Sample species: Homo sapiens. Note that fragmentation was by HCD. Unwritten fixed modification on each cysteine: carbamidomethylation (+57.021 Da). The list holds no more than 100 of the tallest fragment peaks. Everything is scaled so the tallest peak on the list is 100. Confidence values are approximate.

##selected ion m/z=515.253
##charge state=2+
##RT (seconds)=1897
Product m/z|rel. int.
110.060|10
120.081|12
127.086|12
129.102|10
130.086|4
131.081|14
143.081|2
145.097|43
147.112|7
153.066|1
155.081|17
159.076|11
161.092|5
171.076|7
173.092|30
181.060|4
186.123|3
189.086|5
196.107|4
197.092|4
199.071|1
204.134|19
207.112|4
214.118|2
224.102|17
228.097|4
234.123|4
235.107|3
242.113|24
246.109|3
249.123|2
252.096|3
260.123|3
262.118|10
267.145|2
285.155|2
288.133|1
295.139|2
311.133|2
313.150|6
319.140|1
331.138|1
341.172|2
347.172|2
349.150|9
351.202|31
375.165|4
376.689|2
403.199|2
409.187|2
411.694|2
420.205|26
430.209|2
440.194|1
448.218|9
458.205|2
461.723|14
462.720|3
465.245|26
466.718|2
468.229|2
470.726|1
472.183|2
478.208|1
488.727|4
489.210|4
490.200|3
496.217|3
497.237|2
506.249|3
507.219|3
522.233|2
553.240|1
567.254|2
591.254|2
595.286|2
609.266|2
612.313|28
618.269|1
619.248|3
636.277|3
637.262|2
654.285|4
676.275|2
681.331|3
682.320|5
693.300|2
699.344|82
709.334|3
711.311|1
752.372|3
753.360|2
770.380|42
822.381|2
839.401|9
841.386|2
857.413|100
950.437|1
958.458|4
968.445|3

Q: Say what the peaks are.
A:
  147.11 y1 +K
  204.13 y2 +G
  351.20 y3 +F
  465.25 y4 +N
  612.31 y5 +F
  699.34 y6 +S
  770.38 y7 +A
  857.41 y8 +S
  958.46 y9 +T
  173.09 b2 +AT
  260.12 b3 +S
  129.10 y1-H2O
  130.09 y1-NH3
  186.12 y2-H2O
  448.22 y4-NH3
  595.29 y5-NH3
  681.33 y6-H2O
  682.32 y6-NH3
  341.17 y6-H2O 2+
  752.37 y7-H2O
  753.36 y7-NH3
  376.69 y7-H2O 2+
  839.40 y8-H2O
  420.21 y8-H2O 2+
  470.73 y9-H2O 2+
  155.08 b2-H2O
  242.11 b3-H2O
  313.15 b4-H2O
  145.10 a2
  506.25 p-H2O 2+
  131.08 internal-SA-CO
  159.08 internal-SA
  161.09 internal-TS-CO
  171.08 internal-TS-H2O
  189.09 internal-TS
  207.11 internal-SF-CO
  228.10 internal-SAS-H2O
  234.12 internal-FN-CO
  235.11 internal-SF
  246.11 internal-SAS
  262.12 internal-FN
  319.14 internal-NFG
  331.14 internal-SFN-H2O
  349.15 internal-SFN
  409.19 internal-FNF
  496.22 internal-SFNF
  120.08 immonium F

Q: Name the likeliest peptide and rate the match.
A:
- ATSASFNFGK: confident

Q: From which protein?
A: Nuclear pore complex protein Nup50 (NUP50, Q9UKX7), residues 266 to 275.

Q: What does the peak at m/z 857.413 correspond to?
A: mz=857.413; ion=y8; description=the last 8 residues (SASFNFGK), charge 1+